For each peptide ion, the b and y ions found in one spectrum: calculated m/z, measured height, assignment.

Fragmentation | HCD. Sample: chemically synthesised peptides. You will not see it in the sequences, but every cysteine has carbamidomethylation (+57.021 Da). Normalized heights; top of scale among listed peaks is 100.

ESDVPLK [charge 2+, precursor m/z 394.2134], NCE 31
* 147.11[34] y1+
* 260.20[21] y2+
* 332.11[1] b3+
* 357.25[100] y3+
* 456.32[11] y4+
* 571.34[8] y5+
* 658.38[4] y6+

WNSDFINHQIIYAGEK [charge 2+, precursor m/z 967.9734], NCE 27
* 147.11[32] y1+
* 276.16[15] y2+
* 301.13[22] b2+
* 333.18[78] y3+
* 404.21[76] y4+
* 503.19[15] b4+
* 567.28[100] y5+
* 650.26[15] b5+
* 680.36[63] y6+
* 716.88[34] y12++
* 763.34[15] b6+
* 774.40[29] y13++
* 793.45[27] y7+
* 817.91[85] y14++
* 874.93[44] y15++
* 921.50[39] y8+
* 1014.44[20] b8+
* 1058.56[56] y9+
* 1142.50[29] b9+
* 1172.61[90] y10+
* 1255.59[41] b10+
* 1285.69[37] y11+
* 1368.67[61] b11+
* 1432.76[12] y12+
* 1531.73[39] b12+
* 1602.77[39] b13+
* 1634.82[41] y14+

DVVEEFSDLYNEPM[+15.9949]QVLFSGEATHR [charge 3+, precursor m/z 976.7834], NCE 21
* 215.10[48] b2+
* 314.17[24] b3+
* 443.21[29] b4+
* 452.72[7] y8++
* 572.26[28] b5+
* 719.32[16] b6+
* 744.87[50] y13++
* 806.36[7] b7+
* 809.39[20] y14++
* 866.41[48] y15++
* 904.43[6] y8+
* 921.38[12] b8+
* 947.94[79] y16++
* 1004.48[26] y17++
* 1017.51[7] y9+
* 1034.47[15] b9+
* 1062.00[40] y18++
* 1105.51[100] y19++
* 1179.05[98] y20++
* 1197.53[6] b10+
* 1243.57[55] y21++
* 1308.09[68] y22++
* 1357.62[29] y23++
* 1440.62[6] b12+

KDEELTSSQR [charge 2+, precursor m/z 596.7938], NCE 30
* 175.12[20] y1+
* 244.13[20] b2+
* 373.17[8] b3+
* 390.21[8] y3+
* 477.24[28] y4+
* 502.21[8] b4+
* 578.29[64] y5+
* 615.30[12] b5+
* 691.37[36] y6+
* 820.42[28] y7+
* 949.46[52] y8+
* 1064.49[100] y9+

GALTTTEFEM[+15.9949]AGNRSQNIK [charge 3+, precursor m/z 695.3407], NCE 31
* 129.07[9] b2+
* 147.11[18] y1+
* 242.15[29] b3+
* 260.20[8] y2+
* 343.20[24] b4+
* 374.24[6] y3+
* 444.25[3] b5+
* 458.75[3] y8++
* 494.27[5] y9++
* 567.79[10] y10++
* 589.33[3] y5+
* 632.31[17] y11++
* 674.34[11] b7+
* 705.84[46] y12++
* 745.43[2] y6+
* 748.35[3] b14++
* 770.36[43] y13++
* 820.89[80] y14++
* 871.41[96] y15++
* 912.91[11] b17++
* 916.50[9] y8+
* 921.94[100] y16++
* 969.45[5] b18++
* 978.48[11] y17++
* 987.53[8] y9+
* 1134.57[4] y10+
* 1263.61[4] y11+
* 1410.68[2] y12+

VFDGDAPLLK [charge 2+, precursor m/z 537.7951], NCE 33
* 147.11[14] y1+
* 247.14[11] b2+
* 260.20[10] y2+
* 362.17[1] b3+
* 373.28[2] y3+
* 470.33[37] y4+
* 488.26[6] y9++
* 541.37[24] y5+
* 656.40[5] y6+
* 713.42[20] y7+
* 828.45[100] y8+
* 975.51[25] y9+

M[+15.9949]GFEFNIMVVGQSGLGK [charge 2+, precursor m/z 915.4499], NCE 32
* 147.11[21] y1+
* 204.13[33] y2+
* 205.06[23] b2+
* 352.13[34] b3+
* 374.24[11] y4+
* 461.27[36] y5+
* 481.18[16] b4+
* 589.33[9] y6+
* 628.24[9] b5+
* 646.35[100] y7+
* 745.42[80] y8+
* 844.49[44] y9+
* 975.53[56] y10+
* 1202.66[26] y12+
* 1349.72[19] y13+
* 1478.77[9] y14+

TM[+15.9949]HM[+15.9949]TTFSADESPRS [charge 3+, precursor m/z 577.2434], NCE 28
* 180.11[2] y3++
* 249.09[3] b2+
* 262.15[2] y2+
* 317.62[3] b5++
* 345.66[5] y6++
* 359.20[30] y3+
* 368.14[14] b6++
* 381.17[4] y7++
* 386.15[4] b3+
* 424.69[7] y8++
* 441.68[10] b7++
* 446.24[61] y4+
* 485.19[17] b8++
* 498.23[8] y9++
* 520.71[6] b9++
* 533.18[6] b4+
* 575.28[55] y5+
* 578.23[13] b10++
* 634.23[10] b5+
* 642.75[2] b11++
* 690.31[100] y6+
* 735.28[20] b6+
* 741.32[2] y13++
* 761.34[53] y7+
* 848.37[60] y8+
* 882.35[12] b7+
* 969.38[5] b8+
* 995.44[14] y9+
* 1040.42[2] b9+
* 1155.44[2] b10+

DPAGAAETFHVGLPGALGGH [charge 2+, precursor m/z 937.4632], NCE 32
* 156.08[99] y1+
* 213.10[15] y2+
* 270.12[41] y3+
* 284.12[10] b3+
* 341.15[14] b4+
* 383.20[22] y4+
* 412.18[26] b5+
* 454.24[7] y5+
* 483.22[16] b6+
* 507.78[2] y11++
* 511.26[22] y6+
* 581.31[2] y12++
* 608.32[100] y7+
* 612.26[11] b7+
* 631.84[3] y13++
* 696.36[3] y14++
* 713.31[6] b8+
* 721.40[7] y8+
* 731.88[7] y15++
* 767.39[6] y16++
* 778.42[35] y9+
* 795.90[16] y17++
* 831.42[7] b18++
* 860.38[8] b9+
* 877.49[17] y10+
* 879.95[41] y19++
* 997.44[18] b10+
* 1014.55[20] y11+
* 1096.51[12] b11+
* 1153.53[9] b12+
* 1161.62[8] y12+
* 1262.66[9] y13+
* 1266.61[16] b13+
* 1363.66[5] b14+
* 1391.71[4] y14+
* 1462.74[4] y15+

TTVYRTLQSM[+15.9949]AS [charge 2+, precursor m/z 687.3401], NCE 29
* 177.09[22] y2+
* 203.10[34] b2+
* 302.17[11] b3+
* 411.15[21] y4+
* 482.27[16] b8++
* 525.78[20] b9++
* 621.34[35] b5+
* 722.38[13] b6+
* 835.47[53] b7+
* 909.45[13] y8+
* 963.53[100] b8+
* 1050.56[33] b9+
* 1072.51[21] y9+
* 1171.58[20] y10+
* 1197.59[19] b10+